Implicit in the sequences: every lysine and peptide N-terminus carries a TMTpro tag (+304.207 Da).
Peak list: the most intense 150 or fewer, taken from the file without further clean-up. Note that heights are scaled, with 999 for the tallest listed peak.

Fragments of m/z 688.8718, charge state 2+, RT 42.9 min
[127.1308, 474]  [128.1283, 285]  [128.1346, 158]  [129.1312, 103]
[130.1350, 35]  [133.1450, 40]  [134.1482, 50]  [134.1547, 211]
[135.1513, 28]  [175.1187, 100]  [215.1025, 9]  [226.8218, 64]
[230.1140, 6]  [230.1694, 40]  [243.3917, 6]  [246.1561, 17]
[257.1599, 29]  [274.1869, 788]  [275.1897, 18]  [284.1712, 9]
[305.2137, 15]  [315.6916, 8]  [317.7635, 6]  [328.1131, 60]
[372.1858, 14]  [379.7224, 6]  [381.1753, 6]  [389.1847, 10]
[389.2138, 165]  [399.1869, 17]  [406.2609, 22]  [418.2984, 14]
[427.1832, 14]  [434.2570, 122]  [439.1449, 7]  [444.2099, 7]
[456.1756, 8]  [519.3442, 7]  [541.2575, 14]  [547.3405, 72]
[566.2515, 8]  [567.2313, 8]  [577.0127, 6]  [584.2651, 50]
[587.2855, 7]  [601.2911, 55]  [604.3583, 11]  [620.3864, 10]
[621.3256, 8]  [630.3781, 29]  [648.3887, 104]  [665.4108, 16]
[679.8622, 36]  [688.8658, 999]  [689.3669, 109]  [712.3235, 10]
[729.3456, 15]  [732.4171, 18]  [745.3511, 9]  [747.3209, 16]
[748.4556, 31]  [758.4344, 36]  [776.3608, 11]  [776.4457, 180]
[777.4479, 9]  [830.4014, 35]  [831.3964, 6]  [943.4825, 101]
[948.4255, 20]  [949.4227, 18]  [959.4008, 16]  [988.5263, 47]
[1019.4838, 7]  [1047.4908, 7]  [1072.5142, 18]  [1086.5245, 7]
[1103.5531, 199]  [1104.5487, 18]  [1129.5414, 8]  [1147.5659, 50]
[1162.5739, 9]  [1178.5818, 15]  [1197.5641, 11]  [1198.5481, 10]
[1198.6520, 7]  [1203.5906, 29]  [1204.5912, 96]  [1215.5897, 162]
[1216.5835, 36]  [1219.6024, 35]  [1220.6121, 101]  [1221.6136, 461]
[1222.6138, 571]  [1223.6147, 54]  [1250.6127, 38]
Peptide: ELTQPDDVR
Estimated confidence: very strong
Modifications: only the fixed ones; Elemental formula: C52[13C]7H98N14[15N]2O21; Theoretical neutral mass: 1375.7268 Da; Error: +1.6 ppm; Explained intensity: 70%; Backbone bonds with an ion: 7 of 8; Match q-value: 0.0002; Neutral mass: 1375.729 Da; Order not shown by the fragments: P5-D6
What each peak is: 127.1308 reporter, 128.1283 reporter, 128.1346 reporter, 129.1312 reporter, 130.1350 reporter, 133.1450 reporter, 134.1482 reporter, 134.1547 reporter, 135.1513 reporter, 175.1187 y(1), 215.1025 int(DV), 230.1140 int(TQ), 257.1599 y(2)-NH3, 274.1869 y(2), 275.1897 y(2) 13C, 305.2137 intact tag, 328.1131 int(PDD), 372.1858 y(3)-NH3, 389.2138 y(3), 406.2609 a(1), 427.1832 int(PDDV), 434.2570 b(1), 456.1756 int(QPDD), 519.3442 a(2), 547.3405 b(2), 584.2651 y(5)-NH3, 601.2911 y(5), 630.3781 b(3)-H2O, 648.3887 b(3), 679.8622 precursor-H2O²⁺, 688.8658 precursor²⁺, 689.3669 precursor²⁺ 13C, 712.3235 y(6)-NH3, 729.3456 y(6), 748.4556 a(4), 758.4344 b(4)-H2O, 776.4457 b(4), 777.4479 b(4) 13C, 830.4014 y(7), 943.4825 y(8), 988.5263 b(6), 1086.5245 b(7)-NH3, 1103.5531 b(7), 1104.5487 b(7) 13C

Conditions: Peptides were produced with trypsin as the protease. Spectra from Orbitrap Fusion Lumos.